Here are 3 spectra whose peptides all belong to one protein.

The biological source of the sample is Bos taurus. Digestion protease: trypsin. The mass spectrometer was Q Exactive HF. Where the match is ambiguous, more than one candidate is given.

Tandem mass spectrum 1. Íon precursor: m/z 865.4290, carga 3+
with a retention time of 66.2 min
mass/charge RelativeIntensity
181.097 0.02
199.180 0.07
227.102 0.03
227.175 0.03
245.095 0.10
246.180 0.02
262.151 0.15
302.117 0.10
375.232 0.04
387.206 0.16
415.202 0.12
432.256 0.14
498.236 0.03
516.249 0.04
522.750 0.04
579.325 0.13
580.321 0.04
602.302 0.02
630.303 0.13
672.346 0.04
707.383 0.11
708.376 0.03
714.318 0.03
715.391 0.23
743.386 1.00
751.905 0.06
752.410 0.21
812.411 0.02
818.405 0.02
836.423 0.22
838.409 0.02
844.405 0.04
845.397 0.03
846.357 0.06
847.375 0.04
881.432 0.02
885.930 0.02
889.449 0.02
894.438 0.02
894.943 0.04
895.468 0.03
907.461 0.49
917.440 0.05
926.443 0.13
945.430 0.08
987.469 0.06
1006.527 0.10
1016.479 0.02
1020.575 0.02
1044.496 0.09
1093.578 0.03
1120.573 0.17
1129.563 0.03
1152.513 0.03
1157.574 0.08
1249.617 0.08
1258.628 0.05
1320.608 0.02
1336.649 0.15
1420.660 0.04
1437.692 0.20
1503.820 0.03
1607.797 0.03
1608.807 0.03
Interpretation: ARDC[+71.0371]LIPM[+15.9949]GITSENVAEQFGISR
Confidence: 99%
Peaks accounted for: 199.180 is internal LI-CO, 227.175 is internal LI, 245.095 is internal PM[+15.9949], 262.151 is y(2), 302.117 is internal PM[+15.9949]G, 375.232 is y(3), 415.202 is internal IPM[+15.9949]G, 432.256 is y(4), 516.249 is internal DC[+71.0371]LI, 522.750 is b(9)++, 579.325 is y(5), 630.303 is b(5), 707.383 is y(6), 715.391 is a(6), 743.386 is b(6), 818.405 is y(7)-H2O, 836.423 is y(7), 844.405 is b(15)++, 889.449 is y(8)-H2O, 907.461 is y(8), 917.440 is y(17)-H2O++, 926.443 is y(17)++, 987.469 is b(8), 1006.527 is y(9), 1044.496 is b(9), 1093.578 is b(10)-CH4SO, 1120.573 is y(10), 1157.574 is b(10), 1249.617 is y(11), 1258.628 is b(11), 1336.649 is y(12), 1420.660 is y(13)-NH3, 1437.692 is y(13), 1607.797 is y(15), 1608.807 is y(15) M+1

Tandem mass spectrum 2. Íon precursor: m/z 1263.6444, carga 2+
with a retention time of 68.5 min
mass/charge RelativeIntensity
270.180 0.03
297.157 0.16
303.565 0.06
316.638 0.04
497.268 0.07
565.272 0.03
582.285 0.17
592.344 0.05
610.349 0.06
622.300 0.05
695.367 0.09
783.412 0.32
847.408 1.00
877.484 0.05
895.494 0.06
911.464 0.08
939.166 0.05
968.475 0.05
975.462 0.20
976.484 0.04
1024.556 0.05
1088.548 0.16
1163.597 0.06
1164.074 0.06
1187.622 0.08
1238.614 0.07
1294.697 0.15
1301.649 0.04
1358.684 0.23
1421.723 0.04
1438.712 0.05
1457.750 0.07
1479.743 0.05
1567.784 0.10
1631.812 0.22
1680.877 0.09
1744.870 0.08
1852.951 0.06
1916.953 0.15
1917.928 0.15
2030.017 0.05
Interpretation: LSPAQLGDIC[+71.0371]VGNVLQPGAGATM[+15.9949]AR
Confidence: 99%
Peaks accounted for: 270.180 is a(3), 297.157 is internal PAQ, 497.268 is b(5), 565.272 is y(5), 582.285 is internal PAQLGD, 592.344 is b(6)-H2O, 610.349 is b(6), 622.300 is y(6), 783.412 is y(9)-CH4SO, 847.408 is y(9), 877.484 is b(9)-H2O, 895.494 is b(9), 911.464 is y(10)-CH4SO, 975.462 is y(10), 1024.556 is y(11)-CH4SO, 1088.548 is y(11), 1163.597 is y(23)++, 1187.622 is y(12), 1301.649 is y(13), 1358.684 is y(14), 1421.723 is b(14)-NH3, 1438.712 is b(14), 1457.750 is y(15), 1631.812 is y(16), 1680.877 is y(17)-CH4SO, 1744.870 is y(17), 1916.953 is y(19), 2030.017 is y(20)

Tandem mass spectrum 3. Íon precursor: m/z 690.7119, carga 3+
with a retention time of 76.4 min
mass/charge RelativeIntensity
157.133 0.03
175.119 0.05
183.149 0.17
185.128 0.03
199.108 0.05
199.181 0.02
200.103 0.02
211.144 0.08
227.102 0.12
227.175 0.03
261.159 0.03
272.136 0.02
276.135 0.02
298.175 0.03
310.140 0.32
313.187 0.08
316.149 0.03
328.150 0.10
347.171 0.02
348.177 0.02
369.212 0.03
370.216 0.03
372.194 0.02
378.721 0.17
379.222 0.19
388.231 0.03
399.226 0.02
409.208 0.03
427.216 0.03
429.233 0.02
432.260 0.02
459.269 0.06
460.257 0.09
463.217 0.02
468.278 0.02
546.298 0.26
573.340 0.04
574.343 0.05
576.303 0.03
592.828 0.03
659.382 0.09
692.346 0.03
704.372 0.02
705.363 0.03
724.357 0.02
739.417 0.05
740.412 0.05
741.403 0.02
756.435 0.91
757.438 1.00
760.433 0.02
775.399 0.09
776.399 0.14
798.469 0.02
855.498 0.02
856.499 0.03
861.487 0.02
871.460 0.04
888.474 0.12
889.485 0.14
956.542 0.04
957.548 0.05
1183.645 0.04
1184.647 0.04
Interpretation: IAQFLSDIPETVPLSAVNR
Confidence: 99%
Peaks accounted for: 157.133 is a(2), 175.119 is y(1), 183.149 is internal IP-CO, 185.128 is b(2), 199.108 is internal PE-CO, 200.103 is internal AQ, 211.144 is internal IP, 227.102 is internal PE, 261.159 is internal FL, 272.136 is y(2)-NH3, 276.135 is internal QF, 298.175 is internal TVP, 310.140 is internal PET-H2O, 313.187 is b(3), 316.149 is internal LSD, 328.150 is internal PET, 347.171 is internal AQF, 369.212 is internal PLSA, 370.216 is y(3)-H2O, 378.721 is y(7)++, 388.231 is y(3), 427.216 is internal PETV, 429.233 is internal LSDI, 432.260 is a(4), 459.269 is y(4), 460.257 is b(4), 463.217 is internal FLSD, 468.278 is internal PLSAV, 546.298 is y(5), 573.340 is b(5), 659.382 is y(6), 739.417 is y(7)-NH3, 756.435 is y(7), 775.399 is b(7), 855.498 is y(8), 871.460 is b(8)-NH3, 888.474 is b(8), 956.542 is y(9)

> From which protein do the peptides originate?
Acetyl-CoA acyltransferase 1 (ACAA1, Q3ZC41).

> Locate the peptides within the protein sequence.
LSPAQLGDICVGNVLQPGAGATMAR (78-102), IAQFLSDIPETVPLSAVNR (103-121), ARDCLIPMGITSENVAEQFGISR (174-196).

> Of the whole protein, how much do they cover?
Sequence coverage is 16% (67 of 424 residues).